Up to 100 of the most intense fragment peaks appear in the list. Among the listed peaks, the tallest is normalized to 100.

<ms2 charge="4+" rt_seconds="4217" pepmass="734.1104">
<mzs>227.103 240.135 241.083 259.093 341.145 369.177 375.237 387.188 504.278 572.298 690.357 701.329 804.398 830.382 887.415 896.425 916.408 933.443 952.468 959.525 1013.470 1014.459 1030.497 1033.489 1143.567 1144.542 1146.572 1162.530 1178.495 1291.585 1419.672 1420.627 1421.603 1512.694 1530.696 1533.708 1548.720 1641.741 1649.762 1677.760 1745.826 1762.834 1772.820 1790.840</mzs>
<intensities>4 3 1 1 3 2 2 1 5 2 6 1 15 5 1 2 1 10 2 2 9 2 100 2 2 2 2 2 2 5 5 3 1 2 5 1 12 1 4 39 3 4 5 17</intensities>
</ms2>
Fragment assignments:
ion	m/z
y3 +TVR	375.237
y4 +E	504.278
y5 +W	690.357
y6 +N	804.398
y7 +E	933.443
y8 +P	1030.497
y9 +L	1143.567
y9(2+)	572.298
b3 +EKE	387.188
b8	1033.489
b9 +L	1146.572
b12 +GSE	1419.672
b13 +E	1548.720
b14 +E	1677.760
b15 +L	1790.840
b16(2+) +L	952.468
b22(3+)	887.415
y7-NH3	916.408
y8-NH3	1013.470
b2-H2O	240.135
b3-H2O	369.177
b12-H2O(2+)	701.329
b13-H2O	1530.696
b14-H2O(2+)	830.382
b15-H2O	1772.820
a14	1649.762
int(PE)	227.103
int(EE-H2O)	241.083
int(EE)	259.093
int(PEN)	341.145
Proposed sequence: EKELFDRDLGSEEELLPENWETVR - 99%
Modifications: none; Precursor mass error: +1.2 ppm; Matched intensity: 90%; Bond coverage: 14 of 23; From protein: CNH domain-containing protein (SMACR_04462, A0A8S9A021); Location: 545-568; Protein's organism: Sordaria macrospora; Observed mass: 2932.412 Da; Order not shown by the fragments: E1-E3, L4-D8, G10-E12, V23-R24

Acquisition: The sample was obtained from Sordaria macrospora. Recorded for this sample: strain: R19027 (wild type); genotype: wild type; genome: PRJNA391581; material: mycelium; time: 7 days; medium: BMM liquid medium; method: trypsin digestion, pH 8. The peptides result from digestion with trypsin.